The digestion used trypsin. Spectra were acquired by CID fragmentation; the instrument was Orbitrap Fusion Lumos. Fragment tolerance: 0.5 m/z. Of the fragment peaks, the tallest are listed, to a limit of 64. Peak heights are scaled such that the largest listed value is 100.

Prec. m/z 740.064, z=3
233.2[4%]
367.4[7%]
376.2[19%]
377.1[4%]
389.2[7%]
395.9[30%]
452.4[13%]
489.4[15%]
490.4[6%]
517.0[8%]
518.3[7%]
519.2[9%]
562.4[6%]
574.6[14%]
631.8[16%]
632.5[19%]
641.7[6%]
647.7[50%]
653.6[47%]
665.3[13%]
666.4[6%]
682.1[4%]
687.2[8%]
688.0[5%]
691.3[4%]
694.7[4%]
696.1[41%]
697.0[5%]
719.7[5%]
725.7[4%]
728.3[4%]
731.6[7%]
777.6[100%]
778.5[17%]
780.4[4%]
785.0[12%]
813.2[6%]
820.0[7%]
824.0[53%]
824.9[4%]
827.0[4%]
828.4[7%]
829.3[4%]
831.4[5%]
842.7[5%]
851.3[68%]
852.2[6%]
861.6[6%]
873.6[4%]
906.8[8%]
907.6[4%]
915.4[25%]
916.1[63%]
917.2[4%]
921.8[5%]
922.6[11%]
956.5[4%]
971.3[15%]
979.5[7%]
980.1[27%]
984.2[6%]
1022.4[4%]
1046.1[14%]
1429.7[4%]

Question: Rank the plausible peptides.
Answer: FLQEFYQDDELGK(+229.16)K(+229.16)
Posterior probability: 99%

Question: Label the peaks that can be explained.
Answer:
777.6  y9++
851.3  y10++
653.6  y12+++
696.1  y8++
395.9  y3++
915.4  y11++
376.2  y1
631.8  y7++
971.3  y12-NH3++
574.6  y6++
452.4  y4++
665.3  b5
906.8  y11-H2O++ or y11-NH3++
517.0  y5++
518.3  b4
389.2  b3
979.5  y12++
367.4  y2++
828.4  b6
666.4  b5 13C
829.3  b6 13C
956.5  b7
377.1  y1 13C
233.2  a2

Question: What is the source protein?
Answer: DNA replication licensing factor MCM7 (MCM7, P33993), residues 16 to 29.

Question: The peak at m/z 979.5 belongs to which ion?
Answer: The signal at m/z 979.5 is annotated y12++: the last 12 residues (QEFYQDDELGKK), charge 2+.

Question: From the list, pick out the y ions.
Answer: y1, y2, y3, y4, y5, y6, y7, y8, y9, y10, y11 and y12.

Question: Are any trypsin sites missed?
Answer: missed=1; after K13.